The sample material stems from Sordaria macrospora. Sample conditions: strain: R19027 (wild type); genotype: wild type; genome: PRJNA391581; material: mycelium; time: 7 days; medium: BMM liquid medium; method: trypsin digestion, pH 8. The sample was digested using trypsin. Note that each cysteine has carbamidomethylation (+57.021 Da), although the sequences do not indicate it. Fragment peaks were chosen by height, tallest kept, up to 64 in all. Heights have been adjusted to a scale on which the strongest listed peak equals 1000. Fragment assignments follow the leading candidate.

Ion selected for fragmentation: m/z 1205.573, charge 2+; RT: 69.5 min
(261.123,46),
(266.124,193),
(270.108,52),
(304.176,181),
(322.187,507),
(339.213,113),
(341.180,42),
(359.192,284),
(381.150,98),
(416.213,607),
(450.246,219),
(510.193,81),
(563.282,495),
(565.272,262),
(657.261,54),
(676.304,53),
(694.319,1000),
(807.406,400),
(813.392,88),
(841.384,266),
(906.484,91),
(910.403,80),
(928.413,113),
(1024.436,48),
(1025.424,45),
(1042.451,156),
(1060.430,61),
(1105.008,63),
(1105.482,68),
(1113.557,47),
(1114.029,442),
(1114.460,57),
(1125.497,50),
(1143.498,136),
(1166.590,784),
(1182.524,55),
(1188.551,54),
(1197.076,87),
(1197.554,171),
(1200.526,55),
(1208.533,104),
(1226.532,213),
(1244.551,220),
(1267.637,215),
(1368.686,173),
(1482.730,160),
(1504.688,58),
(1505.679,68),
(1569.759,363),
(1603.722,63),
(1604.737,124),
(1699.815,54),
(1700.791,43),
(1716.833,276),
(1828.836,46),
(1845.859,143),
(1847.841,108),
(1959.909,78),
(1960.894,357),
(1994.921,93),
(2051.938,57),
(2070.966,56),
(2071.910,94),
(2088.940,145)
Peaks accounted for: 359.192 is y3, 416.213 is y4, 563.282 is y5, 807.406 is y7, 1166.590 is y10, 1267.637 is y11, 1368.686 is y12, 1482.730 is y13, 1569.759 is y14, 1845.859 is y16, 1960.894 is y17, 2088.940 is y18, 322.187 is b3, 450.246 is b4, 565.272 is b5, 694.319 is b6, 841.384 is b7, 928.413 is b8, 1042.451 is b9, 1143.498 is b10, 1244.551 is b11, 1603.722 is b14, 1716.833 is b15, 1847.841 is b16, 1994.921 is b17, 2051.938 is b18, 341.180 is y3-H2O, 1828.836 is y16-NH3, 2071.910 is y18-NH3, 1105.008 is y19-NH3(2+), 304.176 is b3-H2O, 676.304 is b6-H2O, 910.403 is b8-H2O, 1024.436 is b9-H2O, 1025.424 is b9-NH3, 1125.497 is b10-H2O, 1226.532 is b11-H2O, 813.392 is a7, 261.123 is int PY, 266.124 is int HQ, 270.108 is int GPD, 381.150 is int HQD, 510.193 is int HQDE
Peptide candidates:
1. ALHQDEFSNTTPYVIMFGPDK, confident
Elemental formula: C109H160N26O34S
Calculated mass: 2409.1311 Da
Matched intensity: 82%
Backbone bonds with an ion: 14 of 20
From protein: Calcium-binding protein cnx1 (SMACR_04852, A0A8S8ZU24)
Neutral mass: 2409.131 Da